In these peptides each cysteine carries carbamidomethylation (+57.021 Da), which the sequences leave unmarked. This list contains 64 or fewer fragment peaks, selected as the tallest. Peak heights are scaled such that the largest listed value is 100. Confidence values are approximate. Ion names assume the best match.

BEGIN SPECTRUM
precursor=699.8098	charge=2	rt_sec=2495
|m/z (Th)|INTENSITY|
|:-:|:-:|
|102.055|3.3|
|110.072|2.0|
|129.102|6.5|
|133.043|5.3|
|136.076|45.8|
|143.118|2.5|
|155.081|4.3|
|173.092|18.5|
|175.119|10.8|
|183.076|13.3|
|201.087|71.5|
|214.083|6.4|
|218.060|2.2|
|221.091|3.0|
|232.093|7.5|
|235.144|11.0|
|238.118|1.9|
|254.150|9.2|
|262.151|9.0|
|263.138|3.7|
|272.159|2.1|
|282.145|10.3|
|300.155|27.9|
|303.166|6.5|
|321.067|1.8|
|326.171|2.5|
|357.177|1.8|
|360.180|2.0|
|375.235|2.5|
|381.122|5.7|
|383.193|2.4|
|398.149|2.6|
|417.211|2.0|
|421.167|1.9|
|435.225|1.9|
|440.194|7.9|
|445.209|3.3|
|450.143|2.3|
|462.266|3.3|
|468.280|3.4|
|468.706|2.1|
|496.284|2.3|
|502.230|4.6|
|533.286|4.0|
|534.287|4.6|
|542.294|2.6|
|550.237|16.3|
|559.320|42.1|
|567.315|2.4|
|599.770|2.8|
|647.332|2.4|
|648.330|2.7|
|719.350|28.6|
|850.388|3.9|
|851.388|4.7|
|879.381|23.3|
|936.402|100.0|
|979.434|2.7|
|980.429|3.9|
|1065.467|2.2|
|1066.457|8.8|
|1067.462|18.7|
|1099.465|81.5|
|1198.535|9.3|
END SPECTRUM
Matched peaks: 175.12 = y1, 262.15 = y2, 375.24 = y3, 462.27 = y4, 559.32 = y5, 719.35 = y6, 360.18 = y6^2, 879.38 = y7, 440.19 = y7^2, 936.40 = y8, 468.71 = y8^2, 1099.47 = y9, 550.24 = y9^2, 1198.54 = y10, 599.77 = y10^2, 201.09 = b2, 300.16 = b3, 542.29 = y5-NH3, 183.08 = b2-H2O, 282.15 = b3-H2O, 445.21 = b4-H2O, 502.23 = b5-H2O, 102.06 = a1, 173.09 = a2, 272.16 = a3, 218.06 = internal GC, 221.09 = internal YG, 235.14 = internal VY-CO, 263.14 = internal VY, 321.07 = internal CC, 381.12 = internal YGC, 133.04 = immonium C(cam), 136.08 = immonium Y
Call: EAVYGCCPSLSR - firm
Precursor error: -1.2 ppm
Matched intensity: 82%
Bond coverage: 10 of 11
Stretches of unproven order: E1-A2

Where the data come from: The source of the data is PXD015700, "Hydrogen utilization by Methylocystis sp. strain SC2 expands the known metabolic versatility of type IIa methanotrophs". Organism: Methylocystis hydrogenophila. Experimental condition: strain: SC2; material: cells. The proteins were cleaved with trypsin. The experiment used Q Exactive as its mass spectrometer.